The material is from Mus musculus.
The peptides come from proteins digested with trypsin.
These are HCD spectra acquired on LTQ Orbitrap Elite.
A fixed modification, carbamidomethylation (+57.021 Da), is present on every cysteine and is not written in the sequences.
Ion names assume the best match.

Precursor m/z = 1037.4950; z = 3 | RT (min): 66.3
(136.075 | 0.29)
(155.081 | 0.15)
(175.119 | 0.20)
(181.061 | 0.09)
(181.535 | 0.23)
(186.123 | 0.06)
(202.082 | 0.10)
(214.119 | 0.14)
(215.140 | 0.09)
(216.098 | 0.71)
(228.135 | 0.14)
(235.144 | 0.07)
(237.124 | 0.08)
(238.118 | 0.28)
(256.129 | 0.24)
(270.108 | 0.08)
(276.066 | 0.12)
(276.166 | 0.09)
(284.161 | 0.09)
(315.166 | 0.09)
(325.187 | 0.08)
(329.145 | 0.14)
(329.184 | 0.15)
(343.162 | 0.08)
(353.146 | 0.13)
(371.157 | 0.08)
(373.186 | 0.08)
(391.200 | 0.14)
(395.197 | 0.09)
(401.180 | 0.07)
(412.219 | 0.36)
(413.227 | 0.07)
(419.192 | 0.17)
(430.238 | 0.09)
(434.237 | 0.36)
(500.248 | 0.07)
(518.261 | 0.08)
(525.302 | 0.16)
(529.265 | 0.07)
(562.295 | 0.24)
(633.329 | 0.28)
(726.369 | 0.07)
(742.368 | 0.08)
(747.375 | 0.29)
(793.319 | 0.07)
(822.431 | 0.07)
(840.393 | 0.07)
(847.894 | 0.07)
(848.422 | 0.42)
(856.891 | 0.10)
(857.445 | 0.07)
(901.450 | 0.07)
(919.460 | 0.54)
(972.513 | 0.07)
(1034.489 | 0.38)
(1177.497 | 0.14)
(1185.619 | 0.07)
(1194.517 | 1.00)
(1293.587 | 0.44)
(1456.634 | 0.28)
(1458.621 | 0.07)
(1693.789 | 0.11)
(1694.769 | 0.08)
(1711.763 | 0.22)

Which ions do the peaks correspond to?
y_1 +R = 175.119 | y_2 +T = 276.166 | y_4 +GT = 434.237 | y_5 +Q = 562.295 | y_6 +A = 633.329 | y_7 +N = 747.375 | y_8 +T = 848.422 | y_9 +A = 919.460 | y_10 +N[+0.9840] = 1034.489 | y_11 +C = 1194.517 | y_12 +V = 1293.587 | y_13 +Y = 1456.634 | y_16 +PGT = 1711.763 | b_2 +SQ = 216.098 | b_3 +L = 329.184 | b_11 = 1185.619 | y_9-18 = 901.450 | y_11-17 = 1177.497 | b_4-18 = 412.219 | b_5-18 = 525.302 | internal PG = 155.081 | internal VN-28 = 186.123 | internal SN = 202.082 | internal VN = 214.119 | internal LT = 215.140 | internal NL = 228.135 | internal PGT-18 = 238.118 | internal PGT = 256.129 | internal DPG = 270.108 | internal CN[+0.9840] = 276.066 | internal ISN = 315.166 | internal DVN = 329.145 | internal NLD = 343.162 | internal DPGT = 371.157 | internal PGTY = 419.192 | internal PGTYV = 518.261 | Imm-Y = 136.075

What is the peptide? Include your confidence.
SQLTISNLDVNVDPGTYVCN[+0.9840]ATNAQGTTR
How sure: near certain
Other possibilities: n/a